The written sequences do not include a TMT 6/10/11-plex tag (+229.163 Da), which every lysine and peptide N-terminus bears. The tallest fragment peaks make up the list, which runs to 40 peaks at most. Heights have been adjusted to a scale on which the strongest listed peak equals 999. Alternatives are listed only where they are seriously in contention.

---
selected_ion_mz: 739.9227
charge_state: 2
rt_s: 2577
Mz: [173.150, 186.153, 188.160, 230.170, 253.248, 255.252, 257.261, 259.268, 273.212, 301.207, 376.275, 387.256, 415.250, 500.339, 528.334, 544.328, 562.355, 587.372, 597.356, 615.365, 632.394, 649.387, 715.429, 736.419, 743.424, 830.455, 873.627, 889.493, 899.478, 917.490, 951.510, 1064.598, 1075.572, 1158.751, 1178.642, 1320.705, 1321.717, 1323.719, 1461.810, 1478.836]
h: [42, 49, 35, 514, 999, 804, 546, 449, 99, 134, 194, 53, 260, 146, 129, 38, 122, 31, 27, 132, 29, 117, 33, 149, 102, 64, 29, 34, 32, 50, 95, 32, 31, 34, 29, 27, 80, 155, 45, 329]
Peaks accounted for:
- 230.17: whole tag
- 273.21: a1
- 301.21: b1
- 376.28: y1
- 387.26: a2
- 415.25: b2
- 500.34: a3
- 528.33: b3
- 562.36: y2
- 587.37: a4
- 597.36: b4-H2O
- 615.37: b4
- 649.39: y3
- 715.43: a5
- 736.42: y4
- 743.42: b5
- 830.46: b6
- 889.49: a7
- 899.48: b7-H2O
- 917.49: b7
- 951.51: y6
- 1064.60: y7
- 1178.64: y8
- 1478.84: precursor
Ranking:
1. ANLSQSSWK | near certain, 99%
Chemical formula: C60[13C]8H109N15[15N]2O19; Theoretical neutral mass: 1477.8295 Da; Explained intensity: 46%; Backbone bonds with an ion: 8 of 8; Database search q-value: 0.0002; Species: Pisum sativum; Stretches of unproven order: none

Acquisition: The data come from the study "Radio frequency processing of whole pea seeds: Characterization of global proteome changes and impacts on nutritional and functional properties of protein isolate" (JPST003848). Taxonomy: Lathyrus oleraceus subsp. oleraceus. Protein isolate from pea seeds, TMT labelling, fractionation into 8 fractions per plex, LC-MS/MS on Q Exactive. Sample conditions: material: seed protein isolate. The proteins were cleaved with trypsin. The experiment used Q Exactive as its mass spectrometer.